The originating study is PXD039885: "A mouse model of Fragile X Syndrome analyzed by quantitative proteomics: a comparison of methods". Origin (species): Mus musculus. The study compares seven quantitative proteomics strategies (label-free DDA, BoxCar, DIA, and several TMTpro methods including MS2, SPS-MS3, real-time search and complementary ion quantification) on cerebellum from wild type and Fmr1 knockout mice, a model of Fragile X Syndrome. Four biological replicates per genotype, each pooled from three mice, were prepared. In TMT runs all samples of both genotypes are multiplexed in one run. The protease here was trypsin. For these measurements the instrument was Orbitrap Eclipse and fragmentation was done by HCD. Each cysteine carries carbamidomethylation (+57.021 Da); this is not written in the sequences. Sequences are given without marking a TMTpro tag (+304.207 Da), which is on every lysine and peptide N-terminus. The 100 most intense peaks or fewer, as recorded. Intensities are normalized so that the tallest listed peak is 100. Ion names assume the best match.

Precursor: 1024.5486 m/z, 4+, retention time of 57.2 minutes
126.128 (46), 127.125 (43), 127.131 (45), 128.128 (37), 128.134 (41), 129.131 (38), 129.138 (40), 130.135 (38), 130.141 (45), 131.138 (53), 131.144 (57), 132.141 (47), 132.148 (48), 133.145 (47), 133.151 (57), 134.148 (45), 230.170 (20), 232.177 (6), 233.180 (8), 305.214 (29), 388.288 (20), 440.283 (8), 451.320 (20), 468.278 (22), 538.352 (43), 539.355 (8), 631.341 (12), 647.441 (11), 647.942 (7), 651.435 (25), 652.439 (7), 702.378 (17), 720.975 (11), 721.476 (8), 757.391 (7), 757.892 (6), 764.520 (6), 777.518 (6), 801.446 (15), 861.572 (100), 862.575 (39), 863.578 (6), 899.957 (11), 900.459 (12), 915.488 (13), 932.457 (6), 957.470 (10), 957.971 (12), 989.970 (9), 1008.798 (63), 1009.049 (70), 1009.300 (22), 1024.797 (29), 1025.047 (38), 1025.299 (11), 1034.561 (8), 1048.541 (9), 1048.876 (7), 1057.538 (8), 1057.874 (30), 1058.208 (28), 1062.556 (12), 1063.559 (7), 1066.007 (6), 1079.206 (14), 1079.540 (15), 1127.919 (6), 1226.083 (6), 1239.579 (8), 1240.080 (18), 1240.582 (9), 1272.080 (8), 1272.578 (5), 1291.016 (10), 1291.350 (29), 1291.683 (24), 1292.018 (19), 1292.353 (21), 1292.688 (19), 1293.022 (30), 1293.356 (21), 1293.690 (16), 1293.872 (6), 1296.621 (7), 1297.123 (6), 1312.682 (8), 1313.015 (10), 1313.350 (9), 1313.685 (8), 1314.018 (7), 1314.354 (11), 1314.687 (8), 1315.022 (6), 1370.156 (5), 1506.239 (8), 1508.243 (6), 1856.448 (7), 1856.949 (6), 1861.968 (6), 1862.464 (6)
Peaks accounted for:
reporter ion: 126.128
reporter ion: 127.125
reporter ion: 127.131
reporter ion: 128.128
reporter ion: 128.134
reporter ion: 129.131
reporter ion: 129.138
reporter ion: 130.135
reporter ion: 130.141
reporter ion: 131.138
reporter ion: 131.144
reporter ion: 132.141
reporter ion: 132.148
reporter ion: 133.145
reporter ion: 133.151
reporter ion: 134.148
cleaved tag: 305.214
a1: 440.283
y1: 451.320
b1: 468.278
y2: 538.352
y2 isotope: 539.355
b2: 631.341
y6²⁺: 647.441
y6²⁺ isotope: 647.942
y3: 651.435
y3 isotope: 652.439
b3: 702.378
y7²⁺: 720.975
y7²⁺ isotope: 721.476
y4: 764.520
y8²⁺: 777.518
b4: 801.446
y5: 861.572
y5 isotope: 862.575
y5 2nd isotope: 863.578
b5: 915.488
a6: 1034.561
b6: 1062.556
b6 isotope: 1063.559
Candidate: YYAVNFPM[Oxidation]RDGIDDESYGQIFKPIISK, 99%
Elemental formula: C170[13C]21H291N37[15N]6O53S | Precursor mass error: +0.2 ppm | Matched intensity: 58% | Backbone bonds with an ion: 14 of 26 | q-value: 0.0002 | Protein's organism: Mus musculus | Neutral mass: 4094.165 Da | Residues whose order the peaks leave open: P7-Q19